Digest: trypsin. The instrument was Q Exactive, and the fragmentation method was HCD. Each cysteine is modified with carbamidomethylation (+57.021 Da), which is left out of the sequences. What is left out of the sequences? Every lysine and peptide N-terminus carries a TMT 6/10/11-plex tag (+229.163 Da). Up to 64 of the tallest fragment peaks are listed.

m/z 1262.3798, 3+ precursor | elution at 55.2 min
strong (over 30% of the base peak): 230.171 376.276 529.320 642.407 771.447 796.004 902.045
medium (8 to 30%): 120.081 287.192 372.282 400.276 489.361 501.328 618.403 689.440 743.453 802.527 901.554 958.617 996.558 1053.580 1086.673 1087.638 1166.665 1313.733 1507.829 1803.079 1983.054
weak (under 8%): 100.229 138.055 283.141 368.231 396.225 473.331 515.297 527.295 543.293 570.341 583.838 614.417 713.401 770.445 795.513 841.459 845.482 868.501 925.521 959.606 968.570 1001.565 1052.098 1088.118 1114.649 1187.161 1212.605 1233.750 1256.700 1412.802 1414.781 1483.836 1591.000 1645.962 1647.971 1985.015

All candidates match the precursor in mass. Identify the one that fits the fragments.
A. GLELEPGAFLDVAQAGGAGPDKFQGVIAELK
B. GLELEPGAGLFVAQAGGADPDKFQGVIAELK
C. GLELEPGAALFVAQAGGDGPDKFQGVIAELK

Candidate B. Matched b and y ion counts: 23 for A, 29 for B and 22 for C.

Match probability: 0.99
Fragment matches: {"771.45": "b(5)+", "902.05": "y(12)++", "230.17": "tag ion", "529.32": "b(3)+", "796.00": "y(10)++", "642.41": "b(4)+", "376.28": "y(1)+", "489.36": "y(2)+", "689.44": "y(4)+", "743.45": "a(5)+", "1053.58": "b(9)+", "958.62": "y(7)+", "802.53": "y(5)+", "1166.67": "b(10)+", "400.28": "b(2)+", "996.56": "b(8)+", "618.40": "y(3)+", "1313.73": "b(11)+", "120.08": "imm. F", "1086.67": "y(8)+", "1983.05": "b(19)+", "1803.08": "y(12)+", "1507.83": "y(26)++", "287.19": "b(1)+", "372.28": "a(2)+", "501.33": "a(3)+", "1412.80": "b(12)+", "543.29": "int PGAGLF", "925.52": "b(7)+", "1052.10": "y(16)++", "1233.75": "y(9)+", "283.14": "int PGAG", "396.23": "int PGAGL", "1483.84": "b(13)+", "1256.70": "p-NH3+++", "1187.16": "y(19)++", "868.50": "b(6)+", "968.57": "a(8)+", "1591.00": "y(10)+"}